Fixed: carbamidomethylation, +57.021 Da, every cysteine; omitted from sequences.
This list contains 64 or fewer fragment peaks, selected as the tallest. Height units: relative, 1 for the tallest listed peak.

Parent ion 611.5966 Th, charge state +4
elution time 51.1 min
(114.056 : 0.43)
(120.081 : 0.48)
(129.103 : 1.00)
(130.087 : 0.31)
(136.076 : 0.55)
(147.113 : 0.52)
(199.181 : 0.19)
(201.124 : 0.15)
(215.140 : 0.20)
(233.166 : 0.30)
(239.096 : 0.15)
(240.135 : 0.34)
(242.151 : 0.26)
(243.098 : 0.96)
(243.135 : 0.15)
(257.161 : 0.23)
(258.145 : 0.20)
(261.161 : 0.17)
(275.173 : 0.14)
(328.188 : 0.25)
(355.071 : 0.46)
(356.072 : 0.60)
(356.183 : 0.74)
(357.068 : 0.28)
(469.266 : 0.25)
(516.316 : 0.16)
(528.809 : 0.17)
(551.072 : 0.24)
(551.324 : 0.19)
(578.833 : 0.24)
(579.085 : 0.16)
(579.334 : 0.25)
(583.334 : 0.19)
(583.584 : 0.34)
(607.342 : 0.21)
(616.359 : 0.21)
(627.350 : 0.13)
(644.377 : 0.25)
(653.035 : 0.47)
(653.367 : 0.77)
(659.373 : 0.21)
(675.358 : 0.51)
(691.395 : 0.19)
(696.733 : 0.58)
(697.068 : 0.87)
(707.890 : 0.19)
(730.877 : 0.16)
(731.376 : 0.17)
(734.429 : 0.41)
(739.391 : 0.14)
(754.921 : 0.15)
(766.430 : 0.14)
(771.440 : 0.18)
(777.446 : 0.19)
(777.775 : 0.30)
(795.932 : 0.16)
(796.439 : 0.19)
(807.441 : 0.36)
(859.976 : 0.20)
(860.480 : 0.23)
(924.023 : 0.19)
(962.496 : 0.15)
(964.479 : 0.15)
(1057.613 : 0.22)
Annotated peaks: y1 +K at 147.113, y2 +Q at 275.173, y4 +QL at 516.316, y5 +Q at 644.377, y6 +Y at 807.441, y11^2+ at 675.358, y12^2+ +Q at 739.391, y13^2+ +L at 795.932, y14^2+ +K at 859.976, y15^2+ +K at 924.023, y15^3+ at 616.359, y17^3+ +IQ at 696.733, y18^3+ +L at 734.429, y18^4+ at 551.072, y19^3+ +E at 777.446, y19^4+ at 583.334, b1 +[+42.0106]-A at 114.056, b2 +E at 243.098, b3 +L at 356.183, b4 +I at 469.266, b13^2+ at 754.921, b19^3+ at 766.430, y1-H2O at 129.103, y1-NH3 at 130.087, y2-H2O at 257.161, y2-NH3 at 258.145, y5-NH3 at 627.350, y12-NH3^2+ at 730.877, a3 at 328.188, prec-NH3^4+ at 607.342, internal-EL-CO at 215.140, internal-IQ at 242.151, internal-EL at 243.135, imm Y at 136.076, y18^4+ isotope at 551.324, y19^4+ isotope at 583.584, y17^3+ isotope at 697.068, y12-NH3^2+ isotope at 731.376, y19^3+ isotope at 777.775, y13^2+ isotope at 796.439, y14^2+ isotope at 860.480
Top candidate: [+42.0106]-AELIQKKLQGEVEKYQQLQK - very strong, 99%
PTMs: acetylation on the N-terminus; Formula: C109H183N29O34; Share of listed intensity explained: 67%; Source protein: Prefoldin subunit 6 (PFDN6, O15212); Residues: 2-21; Taxon: Homo sapiens; Residues the ladder does not order: G10-E13, Q17-L18

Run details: Taxon: Homo sapiens. Digested with trypsin. How were the ions fragmented? By HCD.